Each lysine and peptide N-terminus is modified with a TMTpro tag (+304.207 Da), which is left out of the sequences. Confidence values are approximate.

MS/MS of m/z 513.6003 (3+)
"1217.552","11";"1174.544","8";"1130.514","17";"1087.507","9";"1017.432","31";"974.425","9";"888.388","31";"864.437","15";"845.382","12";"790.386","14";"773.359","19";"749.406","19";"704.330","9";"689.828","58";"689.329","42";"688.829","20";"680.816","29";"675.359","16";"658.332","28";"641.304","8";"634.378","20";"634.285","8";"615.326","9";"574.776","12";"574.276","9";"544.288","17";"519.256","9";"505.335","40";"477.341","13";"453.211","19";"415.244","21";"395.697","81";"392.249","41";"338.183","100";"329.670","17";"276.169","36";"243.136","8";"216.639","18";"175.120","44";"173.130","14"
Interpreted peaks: 175.120 is y1 +R | 276.169 is y2 +T | 216.639 is y3^2 +R | 675.359 is y5 +NE | 338.183 is y5^2 | 790.386 is y6 +D | 395.697 is y6^2 | 453.211 is y7^2 +D | 574.276 is y9^2 +LE | 392.249 is b1 +S | 505.335 is b2 +L | 634.378 is b3 +E | 749.406 is b4 +D | 864.437 is b5 +D | 415.244 is y3-NH3 | 544.288 is y4-NH3 | 658.332 is y5-NH3 | 329.670 is y5-NH3^2 | 773.359 is y6-NH3 | 888.388 is y7-NH3 | 1017.432 is y8-NH3 | 1130.514 is y9-NH3 | 477.341 is a2 | 243.136 is int LE | 574.776 is y9^2 iso1
First choice: SLEDDNERTR (prob. 99%)
Elemental formula: C55[13C]7H104N18[15N]2O25 | Calculated monoisotopic mass: 1537.7657 Da | Matched intensity: 73% | Backbone bonds with an ion: 8 of 9 | Observed mass: 1537.779 Da | Residues the ladder does not order: N6-E7

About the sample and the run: This sample is of Mus musculus origin. The digestion used trypsin. Run on Orbitrap Exploris 480, fragmented with HCD.